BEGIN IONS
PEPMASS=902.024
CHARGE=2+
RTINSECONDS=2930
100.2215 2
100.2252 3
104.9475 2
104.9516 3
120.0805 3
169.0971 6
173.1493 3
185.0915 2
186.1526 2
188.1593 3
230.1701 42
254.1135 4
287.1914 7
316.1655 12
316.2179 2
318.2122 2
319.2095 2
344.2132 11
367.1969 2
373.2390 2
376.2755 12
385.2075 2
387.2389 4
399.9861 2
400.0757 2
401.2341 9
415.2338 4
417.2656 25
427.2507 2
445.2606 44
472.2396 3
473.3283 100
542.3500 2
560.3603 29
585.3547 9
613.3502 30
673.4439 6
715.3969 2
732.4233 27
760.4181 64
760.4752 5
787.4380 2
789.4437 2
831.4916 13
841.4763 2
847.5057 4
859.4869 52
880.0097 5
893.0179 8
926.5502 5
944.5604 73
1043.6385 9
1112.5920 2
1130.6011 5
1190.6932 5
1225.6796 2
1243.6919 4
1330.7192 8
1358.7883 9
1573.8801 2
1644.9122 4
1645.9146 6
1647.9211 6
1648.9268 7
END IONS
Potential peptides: {"[+229.1629]-GGTPAFVPSSLSPK[+229.1629]": 0.99}
Elemental formula: C77[13C]8H137N17[15N]2O23 | Monoisotopic mass: 1802.0344 Da | Explained intensity: 89% | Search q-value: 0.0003 | Protein match: PDZ and LIM domain protein 2 (Pdlim2, Q6AYD6) | Position in protein: 252-265 | Observed mass: 1802.033 Da | Order not shown by the fragments: P4-A5
Ion assignments:
- y1, 376.2755
- y2, 473.3283
- y3, 560.3603
- y4, 673.4439
- y5, 760.4752
- y6, 847.5057
- y7, 944.5604
- y8, 1043.6385
- y9, 1190.6932
- y11, 1358.7883
- b1, 287.1914
- b2, 344.2132
- b3, 445.2606
- b5, 613.3502
- b6, 760.4181
- b7, 859.4869
- b10, 1130.6011
- b11, 1243.6919
- b12, 1330.7192
- y3-H2O, 542.3500
- y7-H2O, 926.5502
- b3-H2O, 427.2507
- b7-H2O, 841.4763
- b10-H2O, 1112.5920
- b11-H2O, 1225.6796
- a2, 316.2179
- a3, 417.2656
- a5, 585.3547
- a6, 732.4233
- a7, 831.4916
- parent-H2O^2+, 893.0179
- int(PA), 169.0971
- int(PS), 185.0915
- int(PAF), 316.1655
- int(PSSL), 385.2075
- int(PAFV), 415.2338
- int(PSSLS), 472.2396
- Imm-F, 120.0805
- cleaved tag, 230.1701

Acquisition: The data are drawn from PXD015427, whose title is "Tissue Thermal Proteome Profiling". Organism of origin: Rattus norvegicus. Protein digestion was performed with trypsin. Spectra were recorded on Q Exactive using HCD fragmentation.